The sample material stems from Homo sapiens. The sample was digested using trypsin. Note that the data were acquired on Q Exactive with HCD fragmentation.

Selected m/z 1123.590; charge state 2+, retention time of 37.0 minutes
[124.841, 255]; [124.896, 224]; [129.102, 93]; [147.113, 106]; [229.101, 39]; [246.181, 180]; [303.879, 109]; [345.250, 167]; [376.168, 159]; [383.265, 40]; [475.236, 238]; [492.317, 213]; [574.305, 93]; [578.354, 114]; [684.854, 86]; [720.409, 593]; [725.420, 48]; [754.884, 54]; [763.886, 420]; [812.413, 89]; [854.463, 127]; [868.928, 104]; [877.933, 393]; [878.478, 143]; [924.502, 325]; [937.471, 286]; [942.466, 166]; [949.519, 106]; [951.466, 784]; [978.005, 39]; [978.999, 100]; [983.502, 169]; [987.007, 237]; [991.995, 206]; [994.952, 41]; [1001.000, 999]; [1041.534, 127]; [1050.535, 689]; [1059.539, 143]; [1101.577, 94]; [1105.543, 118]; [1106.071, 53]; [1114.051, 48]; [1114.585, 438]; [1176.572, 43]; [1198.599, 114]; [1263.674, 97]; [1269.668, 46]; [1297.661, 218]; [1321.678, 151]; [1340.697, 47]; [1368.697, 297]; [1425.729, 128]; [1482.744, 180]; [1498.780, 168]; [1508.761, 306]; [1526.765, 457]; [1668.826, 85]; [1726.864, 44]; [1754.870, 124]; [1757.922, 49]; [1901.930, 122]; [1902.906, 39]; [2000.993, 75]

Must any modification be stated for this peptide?
No, none to report.

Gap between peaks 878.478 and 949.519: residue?
The gap amounts to 71.041; the matching residue is alanine (A) at residue mass 71.037.

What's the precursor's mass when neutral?
2245.165 Da, calculated as (m/z − 1.00728) × 2.

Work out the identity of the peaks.
mz,ion
147.113,y1
246.181,y2
345.250,y3
492.317,y4
720.409,y6
878.478,y8
949.519,y9
1263.674,y12
1668.826,y15
1059.539,y19 2+
578.354,b5
725.420,b6
854.463,b7
983.502,b8
1198.599,b10
1297.661,b11
1368.697,b12
684.854,b12 2+
1425.729,b13
1526.765,b14
763.886,b14 2+
812.413,b15 2+
1754.870,b16
877.933,b16 2+
1901.930,b17
951.466,b17 2+
2000.993,b18
1001.000,b18 2+
1050.535,b19 2+
129.102,y1-H2O
1508.761,b14-H2O
754.884,b14-H2O 2+
868.928,b16-H2O 2+
942.466,b17-H2O 2+
991.995,b18-H2O 2+
1041.534,b19-H2O 2+
1269.668,a11
1340.697,a12
1498.780,a14
1726.864,a16
1114.585,prec-H2O 2+
229.101,int(PM)
376.168,int(PMF)
475.236,int(PMFV)
574.305,int(PMFVV)

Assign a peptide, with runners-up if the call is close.
1) KRGHVFEESQVAGTPMFVVK [confident, 99%]

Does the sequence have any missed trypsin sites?
Number missed: 2, directly after K1 and R2.

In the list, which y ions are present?
y1, y2, y3, y4, y6, y8, y9, y12, y15 and y19.